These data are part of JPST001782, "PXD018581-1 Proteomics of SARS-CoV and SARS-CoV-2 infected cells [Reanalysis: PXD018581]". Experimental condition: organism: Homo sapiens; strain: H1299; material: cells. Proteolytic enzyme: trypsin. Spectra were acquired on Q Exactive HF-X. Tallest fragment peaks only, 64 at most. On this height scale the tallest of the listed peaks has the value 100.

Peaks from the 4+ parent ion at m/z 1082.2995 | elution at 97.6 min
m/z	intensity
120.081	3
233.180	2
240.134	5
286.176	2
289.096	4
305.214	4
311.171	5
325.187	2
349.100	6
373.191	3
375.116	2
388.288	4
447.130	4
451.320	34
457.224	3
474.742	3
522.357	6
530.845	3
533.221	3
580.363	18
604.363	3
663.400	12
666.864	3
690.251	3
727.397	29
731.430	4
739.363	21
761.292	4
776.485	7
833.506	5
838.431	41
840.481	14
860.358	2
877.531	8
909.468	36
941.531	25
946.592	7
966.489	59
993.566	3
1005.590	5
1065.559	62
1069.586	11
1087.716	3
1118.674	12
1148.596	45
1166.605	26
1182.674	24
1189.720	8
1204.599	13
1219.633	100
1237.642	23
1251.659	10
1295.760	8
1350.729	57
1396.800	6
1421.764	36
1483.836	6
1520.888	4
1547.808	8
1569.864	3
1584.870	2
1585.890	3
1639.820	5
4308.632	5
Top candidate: [TMTpro]-SSMEVAGVTALAC[Carbamidomethyl]GMIAVGSC[Carbamidomethyl]NGDVTSTILQTIM[Oxidation]EK[TMTpro], 0.99
Mods: a TMTpro tag on the N-terminus, carbamidomethylation on C13, carbamidomethylation on C21, oxidation on M34 and a TMTpro tag on K36 | Precursor error: +2.5 ppm | Bonds covered: 19 of 35 | Precursor neutral mass: 4325.169 Da | Stretches of unproven order: S1-E4, C13-T26
Assignments: 286.176 int TAL | 289.096 int AC[Carbamidomethyl]G | 305.214 tag ion | 349.100 int C[Carbamidomethyl]GM | 373.191 int GMIA | 447.130 int C[Carbamidomethyl]NGD | 451.320 y1 | 580.363 y2 | 663.400 y3-CH4SO | 727.397 y3 | 739.363 b4 | 776.485 y4-CH4SO | 838.431 b5 | 840.481 y4 | 877.531 y5-CH4SO | 909.468 b6 | 941.531 y5 | 966.489 b7 | 1005.590 y6-CH4SO | 1065.559 b8 | 1069.586 y6 | 1118.674 y7-CH4SO | 1148.596 b9-H2O | 1166.605 b9 | 1182.674 y7 | 1219.633 b10-H2O | 1237.642 b10 | 1295.760 y8 | 1350.729 b11 | 1396.800 y9 | 1421.764 b12 | 1483.836 y10 | 1520.888 y11-CH4SO